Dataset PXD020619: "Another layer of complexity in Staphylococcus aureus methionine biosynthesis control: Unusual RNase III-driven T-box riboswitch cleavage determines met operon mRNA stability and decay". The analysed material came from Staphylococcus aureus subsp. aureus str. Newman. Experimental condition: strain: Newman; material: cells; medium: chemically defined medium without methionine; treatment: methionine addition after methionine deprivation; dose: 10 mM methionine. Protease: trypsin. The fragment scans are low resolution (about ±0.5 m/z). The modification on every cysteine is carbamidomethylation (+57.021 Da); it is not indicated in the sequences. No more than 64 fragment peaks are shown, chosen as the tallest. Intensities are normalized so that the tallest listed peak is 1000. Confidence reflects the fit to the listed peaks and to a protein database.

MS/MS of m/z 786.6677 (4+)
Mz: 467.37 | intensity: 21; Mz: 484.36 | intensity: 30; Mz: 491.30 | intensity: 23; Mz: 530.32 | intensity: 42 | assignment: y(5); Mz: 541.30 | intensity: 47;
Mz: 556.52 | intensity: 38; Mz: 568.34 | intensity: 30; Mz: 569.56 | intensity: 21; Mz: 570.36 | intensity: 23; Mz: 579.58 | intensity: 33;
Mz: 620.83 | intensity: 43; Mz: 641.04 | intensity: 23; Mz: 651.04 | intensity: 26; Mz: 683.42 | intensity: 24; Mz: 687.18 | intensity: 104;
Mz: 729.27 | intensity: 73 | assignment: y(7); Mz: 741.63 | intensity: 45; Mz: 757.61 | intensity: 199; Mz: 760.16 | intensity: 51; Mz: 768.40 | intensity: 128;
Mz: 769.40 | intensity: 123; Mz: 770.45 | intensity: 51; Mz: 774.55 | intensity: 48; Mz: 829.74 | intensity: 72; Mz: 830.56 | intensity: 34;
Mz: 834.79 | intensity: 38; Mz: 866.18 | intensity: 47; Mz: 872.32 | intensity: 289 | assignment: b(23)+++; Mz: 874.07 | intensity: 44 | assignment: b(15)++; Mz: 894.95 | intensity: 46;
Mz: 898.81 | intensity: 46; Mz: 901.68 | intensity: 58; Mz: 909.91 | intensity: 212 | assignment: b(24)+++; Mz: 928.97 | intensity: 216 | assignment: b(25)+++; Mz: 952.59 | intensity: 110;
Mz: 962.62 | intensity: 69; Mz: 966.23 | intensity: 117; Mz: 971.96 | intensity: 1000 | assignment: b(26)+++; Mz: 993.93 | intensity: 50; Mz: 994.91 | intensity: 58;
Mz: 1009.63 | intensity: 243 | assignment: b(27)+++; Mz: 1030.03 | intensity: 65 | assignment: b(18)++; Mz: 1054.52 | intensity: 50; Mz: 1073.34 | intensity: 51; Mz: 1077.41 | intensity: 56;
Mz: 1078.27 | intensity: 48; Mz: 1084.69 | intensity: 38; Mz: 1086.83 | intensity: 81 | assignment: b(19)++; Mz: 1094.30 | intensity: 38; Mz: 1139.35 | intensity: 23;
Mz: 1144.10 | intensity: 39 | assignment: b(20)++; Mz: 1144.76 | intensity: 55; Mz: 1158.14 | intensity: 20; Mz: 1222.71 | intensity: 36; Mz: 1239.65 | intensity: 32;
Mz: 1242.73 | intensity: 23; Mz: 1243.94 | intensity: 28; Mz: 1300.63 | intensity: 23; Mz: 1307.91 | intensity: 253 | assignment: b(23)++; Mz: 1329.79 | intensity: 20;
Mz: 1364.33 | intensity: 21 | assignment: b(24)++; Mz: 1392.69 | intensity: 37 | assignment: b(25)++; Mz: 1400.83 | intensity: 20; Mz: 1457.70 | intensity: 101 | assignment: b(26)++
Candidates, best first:
  LSLGVENYEDIERDIIQALDKAQIGEIV [probable]
Chemical formula: C138H227N35O48 | Calculated monoisotopic mass: 3142.6398 Da | Share of listed intensity explained: 53% | Cleavages seen: 10 of 27 | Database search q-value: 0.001 | Precursor neutral mass: 3142.642 Da | Order not fixed by the main ion series: L1-I15, I16-A18, A22-Q23